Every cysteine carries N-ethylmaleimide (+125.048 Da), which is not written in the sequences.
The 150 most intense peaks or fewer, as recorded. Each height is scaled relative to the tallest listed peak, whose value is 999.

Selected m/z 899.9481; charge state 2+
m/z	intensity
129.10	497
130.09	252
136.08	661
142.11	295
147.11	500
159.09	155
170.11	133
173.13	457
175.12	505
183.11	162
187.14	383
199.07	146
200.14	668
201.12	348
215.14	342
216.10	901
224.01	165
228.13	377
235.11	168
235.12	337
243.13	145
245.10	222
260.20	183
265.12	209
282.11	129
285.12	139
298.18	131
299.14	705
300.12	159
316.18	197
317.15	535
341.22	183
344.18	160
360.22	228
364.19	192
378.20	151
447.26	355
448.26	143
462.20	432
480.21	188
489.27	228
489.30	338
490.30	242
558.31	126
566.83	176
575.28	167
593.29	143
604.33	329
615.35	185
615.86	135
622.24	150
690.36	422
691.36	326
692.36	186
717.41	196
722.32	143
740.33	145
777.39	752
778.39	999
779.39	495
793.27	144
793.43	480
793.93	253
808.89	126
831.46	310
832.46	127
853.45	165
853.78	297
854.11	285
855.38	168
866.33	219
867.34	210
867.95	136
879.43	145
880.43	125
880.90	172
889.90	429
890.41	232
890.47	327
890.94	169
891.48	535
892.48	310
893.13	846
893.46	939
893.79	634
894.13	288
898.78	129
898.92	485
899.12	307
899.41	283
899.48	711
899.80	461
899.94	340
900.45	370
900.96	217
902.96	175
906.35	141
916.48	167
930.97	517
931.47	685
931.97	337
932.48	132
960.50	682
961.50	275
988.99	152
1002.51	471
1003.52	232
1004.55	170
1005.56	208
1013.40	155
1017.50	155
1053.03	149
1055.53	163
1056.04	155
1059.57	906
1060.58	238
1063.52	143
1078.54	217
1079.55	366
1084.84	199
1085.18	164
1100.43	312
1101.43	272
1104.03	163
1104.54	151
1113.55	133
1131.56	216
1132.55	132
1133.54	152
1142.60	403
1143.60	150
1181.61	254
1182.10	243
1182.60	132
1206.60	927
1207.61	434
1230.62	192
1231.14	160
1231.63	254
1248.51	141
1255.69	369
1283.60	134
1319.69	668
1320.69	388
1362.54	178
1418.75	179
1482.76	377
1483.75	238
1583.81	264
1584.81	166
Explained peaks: 147.11: y1 +K, 260.20: y2 +L, 489.30: y4 +TQ, 604.33: y5 +D, 717.41: y6 +L, 831.46: y7 +N, 960.50: y8 +E, 1059.57: y9 +V, 1206.60: y10 +M(ox), 1319.69: y11 +L, 1482.76: y12 +Y, 1583.81: y13 +T, 216.10: b2 +SQ, 317.15: b3 +T, 480.21: b4 +Y, 593.29: b5 +L, 740.33: b6 +M(ox), 129.10: y1-18, 130.09: y1-17, 1142.60: y10-64, 1255.69: y11-64, 1418.75: y12-64, 199.07: b2-17, 299.14: b3-18, 300.12: b3-17, 462.20: b4-18, 575.28: b5-18, 722.32: b6-18, 867.95: precursor-64^2, 890.94: precursor-18^2, 378.20: TYL internal, 136.08: imm(Y), 832.46: y7 13C, 961.50: y8 13C, 1060.58: y9 13C, 1143.60: y10-64 13C, 1207.61: y10 13C, 1320.69: y11 13C, 1483.75: y12 13C, 1584.81: y13 13C
Plausible peptides:
1) SQTYLM(ox)VENLDTQLK - 0.99
Modified residues: oxidation on M6 | Molecular formula: C77H127N19O28S | Bond coverage: 12 of 14 | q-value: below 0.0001 | Protein: Nuclear pore glycoprotein p62 (Nup62, Q7JXF5) | Protein positions: 307-321 | Observed mass: 1797.882 Da

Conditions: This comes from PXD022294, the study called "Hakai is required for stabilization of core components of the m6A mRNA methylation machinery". Species sampled: Drosophila melanogaster. Experimental condition: strain: S2R+; material: cells; genotype: control knockdown (lacZ dsRNA). The peptides come from proteins digested with trypsin. Data were collected with HCD fragmentation on Q Exactive Plus.